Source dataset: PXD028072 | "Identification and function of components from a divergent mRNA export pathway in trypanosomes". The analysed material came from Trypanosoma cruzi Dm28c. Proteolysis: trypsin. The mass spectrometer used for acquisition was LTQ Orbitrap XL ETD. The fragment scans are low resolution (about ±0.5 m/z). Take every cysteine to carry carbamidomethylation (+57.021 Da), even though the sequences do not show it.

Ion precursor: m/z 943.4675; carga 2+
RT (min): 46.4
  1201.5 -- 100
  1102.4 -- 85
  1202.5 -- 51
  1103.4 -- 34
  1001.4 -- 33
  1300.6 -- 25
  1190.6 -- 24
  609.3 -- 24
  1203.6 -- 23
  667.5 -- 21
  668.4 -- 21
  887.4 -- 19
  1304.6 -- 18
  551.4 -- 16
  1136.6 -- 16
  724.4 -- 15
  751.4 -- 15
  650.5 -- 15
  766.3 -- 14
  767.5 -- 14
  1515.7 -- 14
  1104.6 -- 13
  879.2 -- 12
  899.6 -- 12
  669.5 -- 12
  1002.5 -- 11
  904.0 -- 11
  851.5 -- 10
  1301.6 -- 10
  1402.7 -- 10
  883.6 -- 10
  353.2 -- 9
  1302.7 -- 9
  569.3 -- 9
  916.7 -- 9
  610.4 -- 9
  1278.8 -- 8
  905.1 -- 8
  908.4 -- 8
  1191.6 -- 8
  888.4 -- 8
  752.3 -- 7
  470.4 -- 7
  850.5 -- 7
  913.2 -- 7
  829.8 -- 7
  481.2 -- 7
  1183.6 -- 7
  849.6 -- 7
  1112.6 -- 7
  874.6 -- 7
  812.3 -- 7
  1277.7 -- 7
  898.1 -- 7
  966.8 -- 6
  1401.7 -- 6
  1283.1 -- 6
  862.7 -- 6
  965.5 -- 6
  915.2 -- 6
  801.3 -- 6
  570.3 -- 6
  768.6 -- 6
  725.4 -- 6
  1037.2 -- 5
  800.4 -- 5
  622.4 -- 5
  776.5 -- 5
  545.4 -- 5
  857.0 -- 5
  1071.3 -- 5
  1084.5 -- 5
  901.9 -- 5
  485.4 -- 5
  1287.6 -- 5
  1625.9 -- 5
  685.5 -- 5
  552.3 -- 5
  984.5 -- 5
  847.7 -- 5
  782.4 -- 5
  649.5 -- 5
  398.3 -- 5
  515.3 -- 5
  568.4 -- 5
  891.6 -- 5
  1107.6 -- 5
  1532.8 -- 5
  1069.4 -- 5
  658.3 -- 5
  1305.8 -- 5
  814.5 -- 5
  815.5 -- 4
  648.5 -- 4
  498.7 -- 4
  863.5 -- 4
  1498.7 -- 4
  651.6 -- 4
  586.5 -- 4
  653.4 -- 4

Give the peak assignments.
1201.5 y11, 1102.4 y10, 1202.5 y11 M+1, 1103.4 y10 M+1, 1001.4 y9, 1300.6 y12, 609.3 y6, 667.5 b7-H2O, 887.4 y8, 724.4 y7, 766.3 b8-H2O, 1515.7 y14, 1002.5 y9 M+1, 1301.6 y12 M+1, 353.2 b4-H2O, 569.3 b6-NH3, 610.4 y6 M+1, 888.4 y8 M+1, 481.2 y4, 1183.6 y11-H2O, 1277.7 b12, 1401.7 y13, 725.4 y7 M+1, 1084.5 y10-H2O, 485.4 b5, 1625.9 b16, 685.5 b7, 552.3 y5, 568.4 b6-H2O, 1498.7 y14-NH3

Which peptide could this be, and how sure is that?
LGVTNTVVTNYDGAGYNK - 99%

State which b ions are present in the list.
b5, b7, b12 and b16.